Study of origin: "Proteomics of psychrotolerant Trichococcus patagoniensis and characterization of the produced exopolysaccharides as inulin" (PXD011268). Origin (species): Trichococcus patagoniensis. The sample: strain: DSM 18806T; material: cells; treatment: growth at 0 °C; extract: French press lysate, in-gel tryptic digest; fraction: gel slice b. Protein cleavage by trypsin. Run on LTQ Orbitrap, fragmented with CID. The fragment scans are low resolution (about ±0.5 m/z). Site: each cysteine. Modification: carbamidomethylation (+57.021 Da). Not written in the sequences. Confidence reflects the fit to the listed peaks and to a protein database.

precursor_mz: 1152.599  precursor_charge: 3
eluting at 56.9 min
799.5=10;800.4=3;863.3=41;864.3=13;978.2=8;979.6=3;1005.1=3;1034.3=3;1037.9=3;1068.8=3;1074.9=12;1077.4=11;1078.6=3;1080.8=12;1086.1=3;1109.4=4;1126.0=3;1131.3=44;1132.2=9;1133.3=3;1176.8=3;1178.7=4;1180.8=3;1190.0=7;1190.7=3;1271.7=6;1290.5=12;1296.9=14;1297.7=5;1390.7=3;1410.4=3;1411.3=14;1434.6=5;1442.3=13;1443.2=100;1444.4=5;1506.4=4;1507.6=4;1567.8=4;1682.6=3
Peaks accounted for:
  863.3 y8
  978.2 y9
  1077.4 y10
  1290.5 y12
  1178.7 y22^2
  1271.7 y24^2
  1443.2 y28^2
  1080.8 y31^3
  1567.8 b16
  1034.3 b20^2
  1190.0 b23^2
  1296.9 b25^2
  1126.0 y21-H2O^2
  1131.3 b22-H2O^2
  864.3 y8 iso1
  1078.6 y10 iso1
Sequence: TDQVKPSGTGESPLAVIAEWVNVVDPTTGM(+15.99)KGR 90%
Calculated mass: 3454.7402 Da
Share of listed intensity explained: 69%
Bond coverage: 10 of 32
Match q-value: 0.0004
Source protein: Leucine--tRNA ligase (leuS, A0A2T5IKM5)
Residues: 452-484
Organism: Trichococcus patagoniensis
Residues the ladder does not order: T1-D2, Q3-K5, P6-T9, G10-E11, S12-V16, I17-W20, N22-V23, P26-R33